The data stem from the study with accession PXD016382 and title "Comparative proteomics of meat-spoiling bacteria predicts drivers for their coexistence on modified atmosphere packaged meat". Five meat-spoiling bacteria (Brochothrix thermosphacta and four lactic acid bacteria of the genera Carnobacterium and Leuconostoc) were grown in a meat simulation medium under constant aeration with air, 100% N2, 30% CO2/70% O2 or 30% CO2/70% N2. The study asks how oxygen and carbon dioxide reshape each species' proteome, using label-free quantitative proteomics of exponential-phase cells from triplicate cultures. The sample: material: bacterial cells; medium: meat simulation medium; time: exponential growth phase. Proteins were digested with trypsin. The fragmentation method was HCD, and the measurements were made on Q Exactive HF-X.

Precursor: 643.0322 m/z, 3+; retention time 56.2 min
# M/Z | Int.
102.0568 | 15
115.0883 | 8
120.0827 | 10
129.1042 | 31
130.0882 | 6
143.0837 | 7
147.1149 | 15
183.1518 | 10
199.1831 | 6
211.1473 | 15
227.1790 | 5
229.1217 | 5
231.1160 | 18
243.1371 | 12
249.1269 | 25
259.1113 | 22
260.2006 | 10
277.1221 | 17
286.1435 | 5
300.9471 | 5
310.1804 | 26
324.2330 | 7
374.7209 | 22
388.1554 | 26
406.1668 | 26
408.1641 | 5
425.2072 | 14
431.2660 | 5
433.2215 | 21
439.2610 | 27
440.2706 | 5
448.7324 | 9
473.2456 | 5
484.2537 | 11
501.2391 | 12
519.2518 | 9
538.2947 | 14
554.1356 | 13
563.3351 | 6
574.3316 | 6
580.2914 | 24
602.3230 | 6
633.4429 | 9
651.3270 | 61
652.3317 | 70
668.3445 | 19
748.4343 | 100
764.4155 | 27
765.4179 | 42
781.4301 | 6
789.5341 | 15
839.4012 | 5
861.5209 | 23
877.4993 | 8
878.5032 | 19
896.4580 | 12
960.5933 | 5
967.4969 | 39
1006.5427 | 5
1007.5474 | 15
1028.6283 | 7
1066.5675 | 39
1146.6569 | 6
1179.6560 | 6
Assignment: KPAQNEIDAVLPLIDYK
Posterior probability: 99%
Competing matches: none in contention
Elemental formula: C88H143N21O27 | Mass error: +14.8 ppm | Cleavages seen: 10 of 16 | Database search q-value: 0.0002 | Precursor neutral mass: 1926.075 Da | Order taken from the database: K1-E6, P12-L13
Fragment assignments: [(102.0568, "immonium E"), (129.1042, "y1-H2O"), (130.0882, "y1-NH3"), (147.1149, "y1"), (286.1435, "int. DAV"), (310.1804, "y2"), (324.2330, "int. LPL"), (374.7209, "y6++"), (425.2072, "y3"), (431.2660, "y7++"), (439.2610, "int. PLID"), (448.7324, "b8++"), (484.2537, "b9++"), (538.2947, "y4"), (602.3230, "int. PLIDY"), (668.3445, "b6"), (748.4343, "y6"), (781.4301, "b7"), (861.5209, "y7"), (896.4580, "b8"), (960.5933, "y8"), (967.4969, "b9"), (1066.5675, "b10"), (1146.6569, "y10"), (1179.6560, "b11")]
Probable co-eluting peptide: EFELIAFGNSR/2 at m/z 641.83, with b2 277.1221, b3 406.1668, y4 433.2215, b4 519.2518, y5 580.2914, y6 651.3270, y7 764.4155, y8 877.4993, y9 1006.5427